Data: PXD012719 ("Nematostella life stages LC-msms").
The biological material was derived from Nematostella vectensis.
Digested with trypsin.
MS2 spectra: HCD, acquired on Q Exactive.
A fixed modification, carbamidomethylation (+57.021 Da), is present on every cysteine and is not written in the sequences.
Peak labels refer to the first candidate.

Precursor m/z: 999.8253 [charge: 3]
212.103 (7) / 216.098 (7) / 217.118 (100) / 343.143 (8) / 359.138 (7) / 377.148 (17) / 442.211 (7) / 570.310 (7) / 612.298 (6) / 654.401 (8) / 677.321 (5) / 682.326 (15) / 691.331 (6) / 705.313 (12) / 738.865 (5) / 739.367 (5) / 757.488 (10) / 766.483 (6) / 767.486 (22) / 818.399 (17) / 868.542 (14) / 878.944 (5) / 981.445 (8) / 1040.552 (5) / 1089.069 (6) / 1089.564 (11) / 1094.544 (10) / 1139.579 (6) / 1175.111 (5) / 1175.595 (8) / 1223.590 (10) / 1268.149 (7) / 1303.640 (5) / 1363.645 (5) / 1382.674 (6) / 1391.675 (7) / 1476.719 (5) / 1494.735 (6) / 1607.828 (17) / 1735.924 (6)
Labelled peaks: y2 +PT 217.118, y3 +C 377.148, b6 705.313, b7 +I 818.399, b9 +YL 1094.544, b10 +E 1223.590, b10++ 612.298, b12++ +GT 691.331, b13 +L 1494.735, b14 +L 1607.828, b15 +K 1735.924, b19++ 1089.069, b20++ +T 1139.579, b21++ +A 1175.111, y3-H2O 359.138, y17-H2O++ 878.944, b12-H2O 1363.645, b12-H2O++ 682.326, b13-H2O 1476.719, b13-H2O++ 738.865, b25-NH3++ 1382.674, a6 677.321, PN internal 212.103, QS internal 216.098, PNM internal 343.143, PNMV internal 442.211, b13-H2O++ iso1 739.367, b19++ iso1 1089.564
Proposed peptide: ALMDHHIYLEGTLLKPNMVTAGQSCPT [99%]
Modified residues: only the fixed ones
Chemical formula: C130H209N35O40S3
Calculated mass: 2996.4558 Da
Bond coverage: 13 of 26
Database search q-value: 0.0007
Protein: Fructose-bisphosphate aldolase (NEMVEDRAFT_v1g244812, A7SF13)
Taxon: Nematostella vectensis
Cleavage: one end was not made by the enzyme
Residues whose order the peaks leave open: A1-H6, Y8-L9, G11-T12, P16-V19, G22-S24, P26-T27